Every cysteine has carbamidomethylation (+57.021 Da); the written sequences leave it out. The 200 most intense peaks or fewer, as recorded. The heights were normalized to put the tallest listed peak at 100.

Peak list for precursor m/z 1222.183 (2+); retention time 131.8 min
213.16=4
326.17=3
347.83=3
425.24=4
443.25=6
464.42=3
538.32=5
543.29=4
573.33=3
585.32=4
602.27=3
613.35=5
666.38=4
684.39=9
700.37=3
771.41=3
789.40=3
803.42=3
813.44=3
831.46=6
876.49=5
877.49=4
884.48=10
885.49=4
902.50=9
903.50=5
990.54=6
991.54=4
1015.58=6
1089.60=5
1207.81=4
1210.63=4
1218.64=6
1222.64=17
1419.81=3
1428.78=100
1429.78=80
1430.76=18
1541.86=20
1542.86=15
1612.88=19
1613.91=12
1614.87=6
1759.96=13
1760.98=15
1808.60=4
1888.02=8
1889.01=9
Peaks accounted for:
876.49	y8
990.54	y9
1089.60	y10
1218.64	y11
666.38	y12++
1428.78	y13
1541.86	y14
1612.88	y15
1759.96	y16
1888.02	y18
213.16	b2
443.25	b4
613.35	b6
684.39	b7
831.46	b8
902.50	b9
1015.58	b10
425.24	b4-H2O
538.32	b5-H2O
813.44	b8-H2O
884.48	b9-H2O
877.49	y8 13C
885.49	b9-H2O 13C
903.50	b9 13C
991.54	y9 13C
1429.78	y13 13C
1542.86	y14 13C
1760.98	y16 13C
1889.01	y18 13C
Match: LVETLGAFALPIEVNPFGLVSTR
Confidence: very strong, 99%
Modifications: none | Formula: C114H183N27O32 | Cleavages seen: 13 of 22 | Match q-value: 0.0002 | Observed mass: 2442.351 Da | Order taken from the database: L1-V2, E3-T4, P16-R23

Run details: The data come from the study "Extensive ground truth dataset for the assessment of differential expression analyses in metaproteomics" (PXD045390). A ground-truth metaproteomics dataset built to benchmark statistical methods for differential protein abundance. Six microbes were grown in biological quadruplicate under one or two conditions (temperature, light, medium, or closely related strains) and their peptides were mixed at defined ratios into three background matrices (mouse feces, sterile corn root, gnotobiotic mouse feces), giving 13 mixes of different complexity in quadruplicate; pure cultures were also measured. Digestion: trypsin. Instrument = Orbitrap Exploris 480; fragmentation = HCD.